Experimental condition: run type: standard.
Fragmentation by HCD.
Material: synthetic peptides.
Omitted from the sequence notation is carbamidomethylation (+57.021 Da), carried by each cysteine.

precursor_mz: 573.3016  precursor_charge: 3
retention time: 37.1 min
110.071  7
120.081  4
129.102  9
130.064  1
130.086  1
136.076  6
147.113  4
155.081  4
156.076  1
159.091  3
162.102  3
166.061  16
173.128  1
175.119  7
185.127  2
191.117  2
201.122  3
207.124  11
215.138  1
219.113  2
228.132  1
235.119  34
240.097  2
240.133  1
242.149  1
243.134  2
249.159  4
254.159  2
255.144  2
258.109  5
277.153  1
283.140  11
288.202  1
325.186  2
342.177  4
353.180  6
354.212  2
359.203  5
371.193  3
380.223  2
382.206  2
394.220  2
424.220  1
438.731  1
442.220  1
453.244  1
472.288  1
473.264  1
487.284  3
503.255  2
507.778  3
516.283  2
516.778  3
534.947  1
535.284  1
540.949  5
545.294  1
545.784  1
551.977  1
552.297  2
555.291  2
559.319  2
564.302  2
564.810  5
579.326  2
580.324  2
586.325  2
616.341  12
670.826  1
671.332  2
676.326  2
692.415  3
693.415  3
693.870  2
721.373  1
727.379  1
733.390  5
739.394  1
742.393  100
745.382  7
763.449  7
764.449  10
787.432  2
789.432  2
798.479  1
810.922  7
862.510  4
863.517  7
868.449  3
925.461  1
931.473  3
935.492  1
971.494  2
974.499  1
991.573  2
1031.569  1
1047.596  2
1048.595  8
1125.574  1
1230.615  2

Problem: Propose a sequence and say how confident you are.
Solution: PHPRWLWEGSLPSR
Conf.: confident

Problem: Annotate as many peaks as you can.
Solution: {"742.393": "y12 2+", "235.119": "b2", "616.341": "y6", "207.124": "a2", "110.071": "imm(H)", "745.382": "y7", "175.119": "y1", "810.922": "y13 2+", "359.203": "y3", "540.949": "y13 3+", "733.390": "y12-H2O 2+", "342.177": "y3-NH3", "868.449": "int. PRWLWE", "159.091": "imm(W)", "201.122": "int. SL", "559.319": "y5", "254.159": "int. PR", "1230.615": "y10", "787.432": "b6", "693.870": "y11 2+", "394.220": "b6 2+", "727.379": "y7-H2O", "173.128": "int. SL-CO", "228.132": "y4-NH3 2+", "472.288": "y4"}